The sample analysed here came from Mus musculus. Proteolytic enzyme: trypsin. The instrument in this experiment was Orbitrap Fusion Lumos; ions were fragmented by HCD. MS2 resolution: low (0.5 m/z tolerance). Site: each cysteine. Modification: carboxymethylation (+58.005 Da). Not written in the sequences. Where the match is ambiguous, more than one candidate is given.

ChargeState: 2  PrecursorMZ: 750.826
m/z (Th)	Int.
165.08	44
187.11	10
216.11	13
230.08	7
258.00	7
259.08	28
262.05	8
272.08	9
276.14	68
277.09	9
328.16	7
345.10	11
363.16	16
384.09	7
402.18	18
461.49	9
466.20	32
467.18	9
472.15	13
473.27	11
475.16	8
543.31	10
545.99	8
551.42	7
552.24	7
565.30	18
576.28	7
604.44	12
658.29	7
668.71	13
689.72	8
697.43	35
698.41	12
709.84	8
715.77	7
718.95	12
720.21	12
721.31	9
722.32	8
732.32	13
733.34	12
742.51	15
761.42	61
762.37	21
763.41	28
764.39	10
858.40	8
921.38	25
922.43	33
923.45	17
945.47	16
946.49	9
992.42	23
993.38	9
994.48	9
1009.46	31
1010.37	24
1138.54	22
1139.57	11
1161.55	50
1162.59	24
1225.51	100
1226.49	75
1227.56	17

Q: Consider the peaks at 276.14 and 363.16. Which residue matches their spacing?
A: Gap 87.02: serine (S), residue mass 87.03.

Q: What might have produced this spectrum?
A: FQSESCPVVGM[Oxidation]SR - very high, 99%

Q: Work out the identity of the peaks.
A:
* 262.05 = y2
* 466.20 = y4
* 565.30 = y5
* 761.42 = y7
* 922.43 = y8
* 1009.46 = y9
* 1138.54 = y10
* 1225.51 = y11
* 276.14 = b2
* 363.16 = b3
* 992.42 = y9-17
* 604.44 = y11-18(2+)
* 258.00 = b2-18
* 259.08 = b2-17
* 345.10 = b3-18
* 475.16 = b4-17
* 551.42 = a5
* 467.18 = y4 iso1
* 762.37 = y7 iso1
* 923.45 = y8 iso1
* 993.38 = y9-17 iso1
* 1010.37 = y9 iso1
* 1139.57 = y10 iso1
* 1226.49 = y11 iso1

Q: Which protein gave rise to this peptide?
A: Kinesin-like protein KIF1A (Kif1a, P33173), residues 921 to 933.

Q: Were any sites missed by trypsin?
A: Count: 0.